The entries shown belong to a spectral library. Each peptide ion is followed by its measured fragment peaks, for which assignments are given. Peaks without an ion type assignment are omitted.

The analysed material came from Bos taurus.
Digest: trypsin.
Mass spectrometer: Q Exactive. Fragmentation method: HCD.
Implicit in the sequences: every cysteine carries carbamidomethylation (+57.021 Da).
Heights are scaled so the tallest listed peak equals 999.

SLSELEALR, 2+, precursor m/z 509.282
- 817.444 (999) y(7)
- 730.410 (165) y(6)
- 601.369 (285) y(5)
- 488.284 (207) y(4)
- 359.239 (99) y(3)
- 201.124 (360) b(2)
- 175.120 (89) y(1)
- 173.129 (917) a(2)
Match confidence: near certain

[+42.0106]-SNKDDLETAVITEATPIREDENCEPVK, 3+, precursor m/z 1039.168
- 1372.670 (999) y(24)^2+
- 1315.635 (696) y(23)^2+ isotope
- 1315.139 (396) y(23)^2+
- 1257.625 (437) y(22)^2+
- 1201.079 (791) y(21)^2+
- 1136.561 (572) y(20)^2+
- 1115.506 (287) b(10)
- 1086.027 (481) y(19)^2+
- 1050.506 (314) y(18)^2+
- 1033.159 (568) precursor-H2O^3+
- 1000.986 (485) y(17)^2+
- 944.442 (474) y(16)^2+
- 875.391 (326) y(7)
- 844.381 (184) b(7)
- 829.402 (265) y(14)^2+
- 826.348 (186) b(7)-H2O
- 715.332 (242) b(6)
- 602.239 (518) b(5)
- 487.214 (586) b(4)
- 343.234 (522) y(3)
- 147.113 (325) y(1)
Match confidence: near certain